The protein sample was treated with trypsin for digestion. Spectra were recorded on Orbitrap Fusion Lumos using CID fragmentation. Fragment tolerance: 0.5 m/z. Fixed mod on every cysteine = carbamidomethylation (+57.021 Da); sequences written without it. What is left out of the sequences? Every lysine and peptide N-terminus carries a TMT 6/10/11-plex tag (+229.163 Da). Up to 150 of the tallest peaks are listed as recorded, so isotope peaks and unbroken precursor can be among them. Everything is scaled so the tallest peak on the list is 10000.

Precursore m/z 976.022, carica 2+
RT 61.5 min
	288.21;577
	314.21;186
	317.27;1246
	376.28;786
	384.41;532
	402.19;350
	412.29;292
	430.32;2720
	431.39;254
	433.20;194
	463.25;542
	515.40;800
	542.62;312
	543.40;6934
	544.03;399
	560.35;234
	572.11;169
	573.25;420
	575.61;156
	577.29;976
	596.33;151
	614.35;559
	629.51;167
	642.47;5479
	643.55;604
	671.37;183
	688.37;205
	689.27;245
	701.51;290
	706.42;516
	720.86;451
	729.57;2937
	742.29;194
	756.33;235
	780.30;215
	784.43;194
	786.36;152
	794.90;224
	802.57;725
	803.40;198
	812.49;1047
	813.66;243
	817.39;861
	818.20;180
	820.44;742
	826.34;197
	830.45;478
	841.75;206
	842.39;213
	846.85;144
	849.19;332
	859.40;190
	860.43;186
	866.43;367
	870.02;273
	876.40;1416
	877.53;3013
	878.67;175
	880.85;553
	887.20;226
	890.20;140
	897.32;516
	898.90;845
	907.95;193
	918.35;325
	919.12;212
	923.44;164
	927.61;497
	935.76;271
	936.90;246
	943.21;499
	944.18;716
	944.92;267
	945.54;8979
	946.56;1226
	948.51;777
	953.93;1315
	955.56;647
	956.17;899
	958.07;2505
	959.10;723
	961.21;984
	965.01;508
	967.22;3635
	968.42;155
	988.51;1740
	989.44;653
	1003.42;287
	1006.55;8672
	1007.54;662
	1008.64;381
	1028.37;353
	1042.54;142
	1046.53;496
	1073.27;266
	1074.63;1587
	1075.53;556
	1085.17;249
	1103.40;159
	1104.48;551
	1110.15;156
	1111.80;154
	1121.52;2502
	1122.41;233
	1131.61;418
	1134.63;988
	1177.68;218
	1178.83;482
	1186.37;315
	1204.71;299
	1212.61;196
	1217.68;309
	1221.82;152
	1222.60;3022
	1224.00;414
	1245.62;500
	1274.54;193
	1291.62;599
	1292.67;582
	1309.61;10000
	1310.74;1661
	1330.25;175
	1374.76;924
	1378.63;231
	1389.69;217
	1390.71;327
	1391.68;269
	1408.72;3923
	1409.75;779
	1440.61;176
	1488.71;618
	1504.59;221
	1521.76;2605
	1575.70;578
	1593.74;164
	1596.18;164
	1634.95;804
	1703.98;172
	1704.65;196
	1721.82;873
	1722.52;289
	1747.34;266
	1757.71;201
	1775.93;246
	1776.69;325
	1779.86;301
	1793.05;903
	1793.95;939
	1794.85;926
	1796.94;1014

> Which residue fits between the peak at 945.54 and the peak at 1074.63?
Gap 129.09: glutamate (E), residue mass 129.04.

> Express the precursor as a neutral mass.
The m/z less the proton mass (1.00728), all multiplied by 2, is 1950.029 Da.

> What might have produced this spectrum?
SLLVSTDEGNENSK, probability 0.99

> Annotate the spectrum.
317.27: b1+, 376.28: y1+, 412.29: b2-H2O+, 430.32: b2+, 431.39: b2+ isotope, 463.25: y2+, 515.40: a3+, 543.40: b3+, 560.35: y3-NH3+, 577.29: y3+, 642.47: b4+, 643.55: b4+ isotope, 688.37: y4-H2O+, 701.51: a5+, 706.42: y4+, 729.57: b5+, 802.57: a6+, 812.49: b6-H2O+, 813.66: b6-H2O+ isotope, 820.44: y5+, 877.53: y6+, 878.67: y6+ isotope, 927.61: b7-H2O+, 945.54: b7+, 946.56: b7+ isotope, 967.22: p-H2O++, 988.51: y7-H2O+, 1006.55: y7+, 1007.54: y7+ isotope, 1074.63: b8+, 1075.53: b8+ isotope, 1121.52: y8+, 1122.41: y8+ isotope, 1131.61: b9+, 1217.68: a10+, 1222.60: y9+, 1245.62: b10+, 1291.62: y10-H2O+, 1309.61: y10+, 1310.74: y10+ isotope, 1374.76: b11+, 1390.71: y11-H2O+, 1408.72: y11+, 1409.75: y11+ isotope, 1488.71: b12+, 1521.76: y12+, 1634.95: y13+

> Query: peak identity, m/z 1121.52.
Ion: y8+. m/z: 1121.52. Corresponds to the last 8 residues (DEGNENSK), charge 1+.

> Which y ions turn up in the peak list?
y1, y2, y3, y4, y5, y6, y7, y8, y9, y10, y11, y12 and y13.

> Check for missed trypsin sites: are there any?
No missed sites.